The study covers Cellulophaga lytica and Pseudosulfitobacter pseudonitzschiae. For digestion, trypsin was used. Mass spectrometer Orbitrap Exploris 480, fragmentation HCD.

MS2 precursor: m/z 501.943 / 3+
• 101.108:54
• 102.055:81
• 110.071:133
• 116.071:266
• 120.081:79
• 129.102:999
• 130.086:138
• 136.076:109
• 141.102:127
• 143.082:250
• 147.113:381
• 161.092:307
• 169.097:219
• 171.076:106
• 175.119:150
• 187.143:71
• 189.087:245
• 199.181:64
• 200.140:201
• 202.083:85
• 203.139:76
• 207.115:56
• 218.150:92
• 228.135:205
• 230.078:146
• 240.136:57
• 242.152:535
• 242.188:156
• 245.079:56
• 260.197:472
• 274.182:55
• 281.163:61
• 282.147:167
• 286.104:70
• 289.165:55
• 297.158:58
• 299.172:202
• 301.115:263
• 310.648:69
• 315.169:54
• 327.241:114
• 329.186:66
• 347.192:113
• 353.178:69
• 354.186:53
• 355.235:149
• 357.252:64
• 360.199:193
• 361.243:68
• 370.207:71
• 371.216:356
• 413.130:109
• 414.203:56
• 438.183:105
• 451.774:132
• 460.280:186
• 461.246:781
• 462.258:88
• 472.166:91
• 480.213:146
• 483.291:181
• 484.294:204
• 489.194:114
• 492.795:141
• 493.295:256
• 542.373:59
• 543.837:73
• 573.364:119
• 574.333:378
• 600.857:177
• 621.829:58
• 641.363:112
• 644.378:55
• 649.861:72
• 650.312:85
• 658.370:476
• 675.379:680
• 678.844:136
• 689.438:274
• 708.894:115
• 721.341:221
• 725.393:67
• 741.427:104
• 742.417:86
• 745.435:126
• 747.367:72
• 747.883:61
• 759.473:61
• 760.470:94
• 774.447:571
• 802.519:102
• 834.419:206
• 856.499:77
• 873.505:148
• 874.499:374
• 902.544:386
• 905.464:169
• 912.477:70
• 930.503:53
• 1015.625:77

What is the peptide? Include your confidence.
1. STDNAIKVTITANR	almost certain, 99%

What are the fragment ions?
101.108 imm K, 161.092 a2, 171.076 b2-H2O, 175.119 y1, 189.087 b2, 286.104 b3-H2O, 289.165 y2, 299.172 int(NAI), 301.115 int(DNA), 329.186 y6-H2O²⁺, 360.199 y3, 451.774 y8²⁺, 461.246 y4, 472.166 b5-NH3, 489.194 b5, 543.837 y10²⁺, 574.333 y5, 600.857 y11²⁺, 649.861 y12-NH3²⁺, 658.370 y12²⁺, 675.379 y6, 708.894 y13²⁺, 774.447 y7, 902.544 y8, 912.477 b9-H2O, 1015.625 y9

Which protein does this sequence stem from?
Nucleoid-associated protein Celly_2719 (Celly_2719, F0RAH3, Cellulophaga lytica), residues 35 to 48.